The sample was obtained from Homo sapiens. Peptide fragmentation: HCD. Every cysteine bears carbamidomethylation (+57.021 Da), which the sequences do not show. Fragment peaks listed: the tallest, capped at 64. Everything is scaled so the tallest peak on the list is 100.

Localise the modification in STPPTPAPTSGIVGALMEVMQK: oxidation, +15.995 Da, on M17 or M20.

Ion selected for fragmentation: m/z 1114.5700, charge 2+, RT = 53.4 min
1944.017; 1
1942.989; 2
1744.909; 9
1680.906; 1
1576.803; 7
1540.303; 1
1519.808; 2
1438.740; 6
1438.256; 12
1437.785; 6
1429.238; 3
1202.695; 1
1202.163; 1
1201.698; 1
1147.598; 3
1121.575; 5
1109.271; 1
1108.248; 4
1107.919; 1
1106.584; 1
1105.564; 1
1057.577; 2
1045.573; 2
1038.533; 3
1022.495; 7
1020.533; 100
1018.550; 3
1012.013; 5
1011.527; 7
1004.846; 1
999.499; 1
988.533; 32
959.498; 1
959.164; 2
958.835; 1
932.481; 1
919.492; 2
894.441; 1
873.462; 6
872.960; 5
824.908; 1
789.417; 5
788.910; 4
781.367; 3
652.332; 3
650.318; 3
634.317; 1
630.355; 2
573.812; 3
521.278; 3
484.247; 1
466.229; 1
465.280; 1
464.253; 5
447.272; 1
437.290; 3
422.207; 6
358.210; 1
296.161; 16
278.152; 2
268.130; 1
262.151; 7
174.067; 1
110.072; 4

y_3 at 422.207, y_4 at 521.278 and y_5 at 650.318 can be explained by M20 but not by M17. M20 is the modified position, so the peptide reads STPPTPAPTSGIVGALMEVM(ox)QK.

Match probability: 99%
Assigned peaks:
- 422.21: y_3
- 521.28: y_4
- 650.32: y_5
- 781.37: y_6
- 894.44: y_7
- 1022.50: y_9
- 1121.58: y_10
- 1576.80: y_15
- 788.91: y_15²⁺
- 1744.91: y_17
- 872.96: y_17²⁺
- 1942.99: y_19
- 1020.53: y_20²⁺
- 484.25: b_5
- 652.33: b_7
- 358.21: y_3-CH4SO
- 1057.58: y_10-CH4SO
- 1680.91: y_17-CH4SO
- 988.53: y_20-CH4SO²⁺
- 1011.53: y_20-H2O²⁺
- 1012.01: y_20-NH3²⁺
- 268.13: b_3-H2O
- 466.23: b_5-H2O
- 634.32: b_7-H2O
- 1105.56: prec-H2O²⁺
- 278.15: int TPP-H2O
- 296.16: int TPP
- 464.25: int PPTPA
- 789.42: y_15²⁺ M+1
- 873.46: y_17²⁺ M+1